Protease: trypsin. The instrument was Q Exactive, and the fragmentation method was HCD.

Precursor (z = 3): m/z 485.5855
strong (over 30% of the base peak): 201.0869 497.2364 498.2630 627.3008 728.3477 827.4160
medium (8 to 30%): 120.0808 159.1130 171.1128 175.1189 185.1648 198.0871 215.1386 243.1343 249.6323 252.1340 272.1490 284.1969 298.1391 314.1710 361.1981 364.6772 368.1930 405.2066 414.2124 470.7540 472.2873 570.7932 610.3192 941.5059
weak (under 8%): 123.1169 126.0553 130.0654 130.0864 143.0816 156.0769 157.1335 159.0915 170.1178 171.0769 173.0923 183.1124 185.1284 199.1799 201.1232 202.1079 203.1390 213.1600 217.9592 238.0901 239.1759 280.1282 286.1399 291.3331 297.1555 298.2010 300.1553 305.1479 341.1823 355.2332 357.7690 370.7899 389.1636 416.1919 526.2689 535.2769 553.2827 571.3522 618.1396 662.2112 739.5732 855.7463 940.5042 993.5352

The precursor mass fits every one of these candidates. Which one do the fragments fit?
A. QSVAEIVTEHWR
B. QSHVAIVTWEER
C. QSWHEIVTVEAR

A, which is QSVAEIVTEHWR.

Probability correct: 99%
Peak identities:
  728.3477 y5
  827.4160 y6
  201.0869 internal-AE
  497.2364 b5-H2O
  627.3008 y4
  610.3192 b6-H2O
  215.1386 internal-EI-CO
  361.1981 y2
  171.1128 internal-VA
  364.6772 y5 2+
  175.1189 y1
  368.1930 b4-H2O
  414.2124 y6 2+
  314.1710 internal-AEI
  198.0871 b2-H2O
  185.1648 internal-IV-CO
  570.7932 y9 2+
  249.6323 y3 2+
  405.2066 y6-H2O 2+
  298.1391 b3-NH3
  470.7540 y7 2+
  243.1343 internal-EI
  526.2689 y8-H2O 2+
  297.1555 b3-H2O
  300.1553 internal-VAE
  213.1600 internal-IV
  305.1479 y4-H2O 2+
  201.1232 internal-VT
  173.0923 internal-AE-CO
  940.5042 y7
  535.2769 y8 2+
  183.1124 internal-VT-H2O
  159.0915 imm(W)